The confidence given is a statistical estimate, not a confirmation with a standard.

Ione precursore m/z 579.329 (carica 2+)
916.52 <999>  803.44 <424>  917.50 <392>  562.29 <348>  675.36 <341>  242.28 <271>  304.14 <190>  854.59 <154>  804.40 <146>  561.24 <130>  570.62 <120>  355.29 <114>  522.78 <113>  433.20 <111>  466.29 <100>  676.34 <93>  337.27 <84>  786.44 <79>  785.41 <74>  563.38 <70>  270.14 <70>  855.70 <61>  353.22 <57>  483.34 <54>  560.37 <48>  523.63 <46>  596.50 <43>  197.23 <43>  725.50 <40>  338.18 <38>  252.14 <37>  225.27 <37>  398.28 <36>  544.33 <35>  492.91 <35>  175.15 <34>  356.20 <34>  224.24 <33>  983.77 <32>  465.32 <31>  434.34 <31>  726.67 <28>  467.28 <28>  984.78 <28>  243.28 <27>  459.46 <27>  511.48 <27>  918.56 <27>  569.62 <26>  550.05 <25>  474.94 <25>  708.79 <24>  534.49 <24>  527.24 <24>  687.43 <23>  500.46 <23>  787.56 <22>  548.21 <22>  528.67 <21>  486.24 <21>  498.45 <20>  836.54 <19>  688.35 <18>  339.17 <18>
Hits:
1) LKLQLEEER 99%
Modifications: none | Elemental formula: C50H88N14O17 | Theoretical neutral mass: 1156.6452 Da | Precursor neutral mass: 1156.643 Da
Peak labels: 175.15 y1, 224.24 b2-H2O, 225.27 b2-NH3, 242.28 b2, 304.14 y2, 337.27 b3-H2O, 355.29 b3, 356.20 b3+i, 433.20 y3, 434.34 y3+i, 465.32 b4-H2O, 466.29 b4-NH3, 467.28 b4-NH3+i, 483.34 b4, 522.78 y8^2, 544.33 y4-H2O, 562.29 y4, 563.38 y4+i, 570.62 precursor-H2O^2, 596.50 b5, 675.36 y5, 676.34 y5+i, 725.50 b6, 785.41 y6-H2O, 786.44 y6-NH3, 787.56 y6-NH3+i, 803.44 y6, 804.40 y6+i, 836.54 b7-H2O, 854.59 b7, 855.70 b7+i, 916.52 y7, 917.50 y7+i

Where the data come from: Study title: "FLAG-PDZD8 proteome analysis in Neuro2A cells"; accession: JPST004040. In terms of species, the sample is from Mus musculus. Conditions of this sample: strain: Neuro2A; material: cells; extract: anti-FLAG immunoprecipitate, SDS-PAGE gel. Peptides were generated by digestion with trypsin. MS used: LTQ Orbitrap. MS2 resolution: low (0.5 m/z tolerance).